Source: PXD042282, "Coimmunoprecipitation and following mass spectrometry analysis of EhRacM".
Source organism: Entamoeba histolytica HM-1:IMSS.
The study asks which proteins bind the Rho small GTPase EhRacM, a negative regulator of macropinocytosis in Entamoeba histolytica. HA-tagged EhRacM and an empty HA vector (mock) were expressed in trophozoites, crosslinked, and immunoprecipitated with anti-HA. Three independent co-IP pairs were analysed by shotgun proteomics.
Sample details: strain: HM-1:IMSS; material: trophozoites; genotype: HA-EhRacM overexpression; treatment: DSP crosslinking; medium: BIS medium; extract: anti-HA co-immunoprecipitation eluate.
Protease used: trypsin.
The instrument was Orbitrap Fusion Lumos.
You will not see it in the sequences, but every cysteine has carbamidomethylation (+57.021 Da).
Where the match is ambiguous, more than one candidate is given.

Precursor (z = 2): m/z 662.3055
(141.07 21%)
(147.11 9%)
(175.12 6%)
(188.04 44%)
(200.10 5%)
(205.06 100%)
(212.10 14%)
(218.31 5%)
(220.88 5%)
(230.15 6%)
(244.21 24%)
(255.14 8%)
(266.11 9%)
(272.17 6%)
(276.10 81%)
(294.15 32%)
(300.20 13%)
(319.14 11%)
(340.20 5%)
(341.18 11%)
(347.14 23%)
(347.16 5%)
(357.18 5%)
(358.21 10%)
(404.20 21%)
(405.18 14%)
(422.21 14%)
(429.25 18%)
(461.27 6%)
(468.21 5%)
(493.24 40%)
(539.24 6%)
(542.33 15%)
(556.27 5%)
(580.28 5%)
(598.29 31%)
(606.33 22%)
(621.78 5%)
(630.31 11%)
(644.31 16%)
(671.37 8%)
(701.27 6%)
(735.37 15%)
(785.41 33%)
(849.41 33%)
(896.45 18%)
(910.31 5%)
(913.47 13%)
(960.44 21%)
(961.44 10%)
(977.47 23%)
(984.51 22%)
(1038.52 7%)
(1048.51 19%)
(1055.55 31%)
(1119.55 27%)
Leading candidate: GM(ox)AAQNELAQM(ox)K (firm)
PTMs: oxidation on M2 and oxidation on M11; Elemental formula: C52H90N16O20S2; Calculated monoisotopic mass: 1322.5959 Da; Protein: Calcium-regulated actin-bundling protein C-terminal domain-containing protein (EHI_103860, C4LVM8); Position in protein: 160-171; Species: Entamoeba histolytica; Observed mass: 1322.596 Da; Stretches of unproven order: G1-M2
Peak labels:
  147.11 y1
  294.15 y2
  422.21 y3
  493.24 y4
  606.33 y5
  735.37 y6
  849.41 y7
  977.47 y8
  1048.51 y9
  1119.55 y10
  205.06 b2
  276.10 b3
  347.14 b4
  230.15 y2-CH4SO
  358.21 y3-CH4SO
  404.20 y3-H2O
  405.18 y3-NH3
  429.25 y4-CH4SO
  542.33 y5-CH4SO
  671.37 y6-CH4SO
  785.41 y7-CH4SO
  913.47 y8-CH4SO
  960.44 y8-NH3
  984.51 y9-CH4SO
  1055.55 y10-CH4SO
  141.07 b2-CH4SO
  212.10 b3-CH4SO
  319.14 a4
  630.31 p-CH4SO(2+)
  200.10 internal AQ
  357.18 internal NEL